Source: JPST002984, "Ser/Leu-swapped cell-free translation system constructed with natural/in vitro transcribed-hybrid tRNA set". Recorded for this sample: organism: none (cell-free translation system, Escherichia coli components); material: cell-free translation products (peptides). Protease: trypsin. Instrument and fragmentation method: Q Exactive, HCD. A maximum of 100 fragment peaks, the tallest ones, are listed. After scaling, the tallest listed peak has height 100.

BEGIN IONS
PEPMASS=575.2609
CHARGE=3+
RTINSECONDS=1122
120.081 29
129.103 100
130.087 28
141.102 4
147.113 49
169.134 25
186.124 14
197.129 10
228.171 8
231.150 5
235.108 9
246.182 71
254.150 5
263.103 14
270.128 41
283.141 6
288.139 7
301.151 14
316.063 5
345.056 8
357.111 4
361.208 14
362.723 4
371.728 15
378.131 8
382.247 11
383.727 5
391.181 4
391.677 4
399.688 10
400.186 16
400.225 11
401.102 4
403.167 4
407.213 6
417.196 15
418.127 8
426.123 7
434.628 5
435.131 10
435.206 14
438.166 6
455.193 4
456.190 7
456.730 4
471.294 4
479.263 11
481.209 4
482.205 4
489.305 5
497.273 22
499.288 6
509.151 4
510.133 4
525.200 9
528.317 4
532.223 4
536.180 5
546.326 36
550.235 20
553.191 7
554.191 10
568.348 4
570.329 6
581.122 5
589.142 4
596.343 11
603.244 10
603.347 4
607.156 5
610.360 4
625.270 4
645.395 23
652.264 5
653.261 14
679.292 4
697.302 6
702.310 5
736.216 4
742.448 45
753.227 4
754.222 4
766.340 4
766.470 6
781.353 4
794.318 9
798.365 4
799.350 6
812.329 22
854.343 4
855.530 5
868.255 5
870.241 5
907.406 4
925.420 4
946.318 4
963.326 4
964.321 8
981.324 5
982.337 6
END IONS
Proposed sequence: (fo)-MKFDFDYFDSPVGK, low
Neutral mass: 1722.761 Da
Fragment annotation:
- 147.113: y1
- 456.730: y8^2+
- 288.139: b2
- 435.206: b3
- 550.235: b4
- 697.302: b5
- 812.329: b6
- 129.103: y1-H2O
- 130.087: y1-NH3
- 186.124: y2-H2O
- 382.247: y4-H2O
- 270.128: b2-H2O
- 417.196: b3-H2O
- 532.223: b4-H2O
- 679.292: b5-H2O
- 794.318: b6-H2O
- 407.213: a3
- 254.150: internal PVG
- 378.131: internal DFD
- 525.200: internal FDFD
- 120.081: immonium F